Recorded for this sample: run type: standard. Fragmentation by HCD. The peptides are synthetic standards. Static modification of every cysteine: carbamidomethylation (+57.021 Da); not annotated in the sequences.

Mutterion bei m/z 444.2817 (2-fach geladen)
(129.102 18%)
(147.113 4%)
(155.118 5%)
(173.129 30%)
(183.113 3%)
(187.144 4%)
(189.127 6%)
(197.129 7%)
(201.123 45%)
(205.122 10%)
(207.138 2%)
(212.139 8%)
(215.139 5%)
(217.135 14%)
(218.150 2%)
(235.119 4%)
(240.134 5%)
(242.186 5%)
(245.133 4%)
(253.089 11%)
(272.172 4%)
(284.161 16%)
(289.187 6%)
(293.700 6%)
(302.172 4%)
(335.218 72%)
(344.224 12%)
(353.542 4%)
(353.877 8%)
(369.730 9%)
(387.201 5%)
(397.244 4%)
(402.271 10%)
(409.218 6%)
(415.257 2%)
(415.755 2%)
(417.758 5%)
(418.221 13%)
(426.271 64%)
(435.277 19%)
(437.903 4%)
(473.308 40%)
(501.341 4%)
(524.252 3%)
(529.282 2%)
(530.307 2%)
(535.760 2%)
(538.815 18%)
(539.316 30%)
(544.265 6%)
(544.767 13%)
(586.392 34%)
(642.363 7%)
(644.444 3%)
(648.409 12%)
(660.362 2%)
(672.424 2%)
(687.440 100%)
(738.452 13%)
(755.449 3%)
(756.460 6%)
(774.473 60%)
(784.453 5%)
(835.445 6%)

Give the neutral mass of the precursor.
Applying (m/z − 1.00728) × 2 yields 886.549 Da.

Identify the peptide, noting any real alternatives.
LSTLALAAK
Match probability: 99%
Alternative assignments: none

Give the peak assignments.
147.113 [y(1)], 218.150 [y(2)], 289.187 [y(3)], 402.271 [y(4)], 473.308 [y(5)], 586.392 [y(6)], 293.700 [y(6)++], 687.440 [y(7)], 344.224 [y(7)++], 774.473 [y(8)], 201.123 [b(2)], 302.172 [b(3)], 415.257 [b(4)], 129.102 [y(1)-H2O], 335.218 [y(7)-H2O++], 756.460 [y(8)-H2O], 183.113 [b(2)-H2O], 284.161 [b(3)-H2O], 397.244 [b(4)-H2O], 173.129 [a(2)], 435.277 [parent-H2O++], 187.144 [TL-CO internal], 197.129 [TL-H2O internal], 215.139 [TL internal]